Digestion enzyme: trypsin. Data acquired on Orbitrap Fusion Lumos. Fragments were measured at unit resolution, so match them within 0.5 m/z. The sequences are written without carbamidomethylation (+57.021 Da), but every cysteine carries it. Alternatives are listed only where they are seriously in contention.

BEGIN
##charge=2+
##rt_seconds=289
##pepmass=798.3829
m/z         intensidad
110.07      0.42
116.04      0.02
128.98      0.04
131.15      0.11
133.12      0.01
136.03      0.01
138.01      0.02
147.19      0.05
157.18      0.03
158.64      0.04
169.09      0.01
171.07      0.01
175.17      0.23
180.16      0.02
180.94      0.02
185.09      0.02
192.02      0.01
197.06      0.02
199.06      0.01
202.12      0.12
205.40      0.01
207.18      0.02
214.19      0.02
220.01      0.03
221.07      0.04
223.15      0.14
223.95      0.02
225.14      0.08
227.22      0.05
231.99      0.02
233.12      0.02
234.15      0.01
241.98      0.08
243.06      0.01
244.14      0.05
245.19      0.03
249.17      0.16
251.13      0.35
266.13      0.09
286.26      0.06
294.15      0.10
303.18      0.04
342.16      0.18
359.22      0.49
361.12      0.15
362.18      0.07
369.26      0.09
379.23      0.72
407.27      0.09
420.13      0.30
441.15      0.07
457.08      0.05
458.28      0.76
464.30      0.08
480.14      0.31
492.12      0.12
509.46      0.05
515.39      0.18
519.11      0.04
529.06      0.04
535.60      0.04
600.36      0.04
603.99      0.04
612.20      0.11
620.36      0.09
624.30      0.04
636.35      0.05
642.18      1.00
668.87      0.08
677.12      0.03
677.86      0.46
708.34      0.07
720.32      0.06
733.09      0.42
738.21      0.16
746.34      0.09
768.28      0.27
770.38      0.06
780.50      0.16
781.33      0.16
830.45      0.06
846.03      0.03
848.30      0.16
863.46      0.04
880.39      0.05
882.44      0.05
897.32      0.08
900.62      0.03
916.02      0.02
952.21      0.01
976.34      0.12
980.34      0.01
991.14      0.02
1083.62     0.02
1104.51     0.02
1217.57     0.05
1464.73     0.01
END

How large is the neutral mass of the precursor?
Computed: 1594.751 Da. Method: (m/z − 1.00728) × 2.

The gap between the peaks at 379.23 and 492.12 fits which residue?
The gap equals 112.89 and corresponds to leucine or isoleucine (L/I), which has a residue mass of 113.08.

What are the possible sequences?
IQHLQQDCDVPSR, probability 0.99

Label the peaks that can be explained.
175.17 is y(1), 359.22 is y(3), 458.28 is y(4), 848.30 is y(7), 976.34 is y(8), 1104.51 is y(9), 1217.57 is y(10), 677.86 is y(11)^2, 241.98 is b(2), 379.23 is b(3), 492.12 is b(4), 620.36 is b(5), 863.46 is b(7), 157.18 is y(1)-H2O, 244.14 is y(2)-H2O, 342.16 is y(3)-NH3, 441.15 is y(4)-NH3, 830.45 is y(7)-H2O, 668.87 is y(11)-H2O^2, 225.14 is b(2)-NH3, 361.12 is b(3)-H2O, 464.30 is a(4), 720.32 is a(6), 733.09 is y(12)-H2O^2 or y(6), 110.07 is immonium H

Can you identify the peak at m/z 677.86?
m/z 677.86: y(11)^2, the last 11 residues (HLQQDCDVPSR), charge 2+.

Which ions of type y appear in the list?
y1, y3, y4, y7, y8, y9, y10 and y11.